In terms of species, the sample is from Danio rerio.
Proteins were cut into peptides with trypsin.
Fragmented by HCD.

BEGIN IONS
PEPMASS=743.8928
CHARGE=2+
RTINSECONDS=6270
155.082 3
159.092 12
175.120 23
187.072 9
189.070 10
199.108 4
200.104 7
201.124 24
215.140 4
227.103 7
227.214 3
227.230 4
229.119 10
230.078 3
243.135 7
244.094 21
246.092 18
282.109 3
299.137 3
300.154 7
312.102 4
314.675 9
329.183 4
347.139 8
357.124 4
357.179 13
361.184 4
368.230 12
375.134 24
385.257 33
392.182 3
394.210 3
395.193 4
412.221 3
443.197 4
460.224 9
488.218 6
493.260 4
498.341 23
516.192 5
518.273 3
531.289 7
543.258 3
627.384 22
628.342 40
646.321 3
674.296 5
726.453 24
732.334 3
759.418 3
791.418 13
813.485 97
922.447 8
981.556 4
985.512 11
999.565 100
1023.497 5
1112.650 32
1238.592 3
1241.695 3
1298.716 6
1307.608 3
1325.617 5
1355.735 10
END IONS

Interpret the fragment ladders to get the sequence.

The precursor's neutral mass is 1485.771 Da, given m/z 743.8928 and charge 2+.

Reading from the C-terminal end, the y series starts at water plus a proton (19.018):
y1 175.120: +156.102 = R
y3 385.257: +210.137 = a gap (could be L/I + P, in either order)
y4 498.341: +113.084 = L/I
y5 627.384: +129.043 = E
y6 726.453: +99.069 = V
y7 813.485: +87.032 = S
y8 999.565: +186.080 = W
y9 1112.650: +113.085 = L/I
y10 1241.695: +129.045 = E
y11 1298.716: +57.021 = G
y12 1355.735: +57.019 = G
From the last y ion to the whole peptide (MH+): 131.04 = M

In the b series, reading runs from the N-terminus and begins at a proton (1.007):
b2 189.070: +188.063 = a gap (could be G + M, or S + T, in either order)
b3 246.092: +57.022 = G
b4 375.134: +129.042 = E
b5 488.218: +113.084 = L/I
b6 674.296: +186.078 = W

From these steps alone: MGGELWSVEL[gap 210.137]R. L = Leu or Ile.

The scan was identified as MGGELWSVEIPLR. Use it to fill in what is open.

210.137 = PL (calculated 210.137)
The whole peptide comes to 1485.765 Da, against 1485.771 measured.

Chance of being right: 0.99
Peak assignments:
ion	m/z
imm W	159.092
y1	175.120
internal GE	187.072
b2	189.070
internal VE-CO	201.124
internal EL-CO	215.140
internal VE	229.119
internal EL	243.135
internal GGE	244.094
b3	246.092
internal GEL	300.154
a4	347.139
b4-H2O	357.124
internal GGEL	357.179
y3-NH3	368.230
b4	375.134
y3	385.257
a5	460.224
b5	488.218
y4	498.341
y5	627.384
b6	674.296
y6	726.453
y7	813.485
y8-H2O	981.556
y8	999.565
y9	1112.650
y10	1241.695
y11	1298.716
y12	1355.735
Looks chimeric with: AQFQQELANITPEIQANWK/3 at m/z 743.72, with b2 200.104, y4 518.273, b6 732.334, y6 759.418, y8 985.512